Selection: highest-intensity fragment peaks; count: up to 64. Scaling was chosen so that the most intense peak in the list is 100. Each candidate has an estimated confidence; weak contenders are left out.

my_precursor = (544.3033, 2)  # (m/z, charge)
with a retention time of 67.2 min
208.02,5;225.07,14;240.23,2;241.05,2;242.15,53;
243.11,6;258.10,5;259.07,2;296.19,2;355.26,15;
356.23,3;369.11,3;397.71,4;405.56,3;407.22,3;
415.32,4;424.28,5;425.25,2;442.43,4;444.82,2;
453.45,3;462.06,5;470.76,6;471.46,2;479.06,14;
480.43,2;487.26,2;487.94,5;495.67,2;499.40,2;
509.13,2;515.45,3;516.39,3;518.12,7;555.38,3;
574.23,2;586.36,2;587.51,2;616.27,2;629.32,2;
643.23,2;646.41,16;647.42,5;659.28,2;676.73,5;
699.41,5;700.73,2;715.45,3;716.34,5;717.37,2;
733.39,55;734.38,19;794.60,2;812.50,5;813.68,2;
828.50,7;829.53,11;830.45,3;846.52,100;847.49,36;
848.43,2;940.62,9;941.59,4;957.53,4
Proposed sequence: LQLSLKEQE
Confidence: confident, 99%
Modifications: none | Matched intensity: 79% | Bonds covered: 6 of 8 | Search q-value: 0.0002 | Source protein: Tropomyosin (cdc8, Q02088) | Protein positions: 34-42 | Organism: Schizosaccharomyces pombe | Measured neutral mass: 1086.592 Da
Labelled peaks:
ion	m/z
y5	646.41
y6	733.39
y7	846.52
b2	242.15
b3	355.26
b4	442.43
b5	555.38
b7	812.50
b8	940.62
y2-18	258.10
y5-17	629.32
y6-18	715.45
y6-17	716.34
y7-18	828.50
y7-17	829.53
y8-17	957.53
y8-18^2+	479.06
b2-17	225.07
b4-18	424.28
b3 isotope	356.23
y5 isotope	647.42
y6-17 isotope	717.37
y6 isotope	734.38
b7 isotope	813.68
y7-17 isotope	830.45
y7 isotope	847.49
b8 isotope	941.59

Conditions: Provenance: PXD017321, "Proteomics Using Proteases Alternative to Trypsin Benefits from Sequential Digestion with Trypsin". The specimen is from Schizosaccharomyces pombe OY26. Experimental condition: strain: oy26; material: whole cell lysate; extract: in-gel digest with GluC. Proteolysis: Glu-C. Acquisition details: instrument LTQ Orbitrap Elite, fragmentation CID. Fragments were measured at unit resolution, so match them within 0.5 m/z.